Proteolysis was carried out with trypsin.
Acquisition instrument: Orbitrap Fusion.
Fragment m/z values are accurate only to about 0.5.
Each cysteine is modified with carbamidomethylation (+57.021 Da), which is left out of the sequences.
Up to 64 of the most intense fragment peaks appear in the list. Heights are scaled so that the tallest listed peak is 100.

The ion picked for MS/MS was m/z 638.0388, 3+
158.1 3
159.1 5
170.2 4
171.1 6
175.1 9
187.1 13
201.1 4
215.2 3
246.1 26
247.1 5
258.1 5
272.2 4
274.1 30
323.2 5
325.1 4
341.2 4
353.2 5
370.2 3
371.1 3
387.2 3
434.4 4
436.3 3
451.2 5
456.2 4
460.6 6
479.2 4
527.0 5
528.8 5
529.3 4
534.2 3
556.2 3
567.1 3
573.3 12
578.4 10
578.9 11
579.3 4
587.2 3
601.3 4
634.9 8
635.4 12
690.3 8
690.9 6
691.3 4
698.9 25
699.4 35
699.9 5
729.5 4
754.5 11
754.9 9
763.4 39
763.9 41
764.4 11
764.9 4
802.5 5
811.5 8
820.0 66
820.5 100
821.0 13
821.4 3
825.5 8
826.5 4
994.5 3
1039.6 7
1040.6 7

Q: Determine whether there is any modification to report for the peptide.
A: No, there is none to report.

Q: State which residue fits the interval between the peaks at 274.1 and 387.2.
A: The step is 113.1; leucine or isoleucine (L/I) has residue mass 113.1 and matches it.

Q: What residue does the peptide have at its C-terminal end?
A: Arginine, i.e. R.

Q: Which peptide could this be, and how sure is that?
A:
1. SWLEQLVTLIRPSLTR	98%

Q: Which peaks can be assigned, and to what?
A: 158.1 (y1-NH3), 159.1 (imm(W)), 175.1 (y1), 246.1 (a2), 274.1 (b2), 387.2 (b3), 479.2 (b8^2), 528.8 (y9^2), 573.3 (y5), 578.9 (y10^2), 635.4 (y11^2), 699.4 (y12^2), 729.5 (y6), 754.9 (y13-NH3^2 or y13-H2O^2), 763.9 (y13^2), 820.5 (y14^2), 825.5 (y7-NH3), 826.5 (y7-NH3 isotope)

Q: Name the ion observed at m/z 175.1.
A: At m/z 175.1 the ion is y1, which denotes the last residue (R), charge 1+.

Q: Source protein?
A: Glutamate--tRNA ligase (gltX, Q119Z5), residues 354 to 369.

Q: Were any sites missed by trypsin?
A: No, none.

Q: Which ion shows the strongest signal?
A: At m/z 820.5: y14^2, corresponding to the last 14 residues (LEQLVTLIRPSLTR), charge 2+.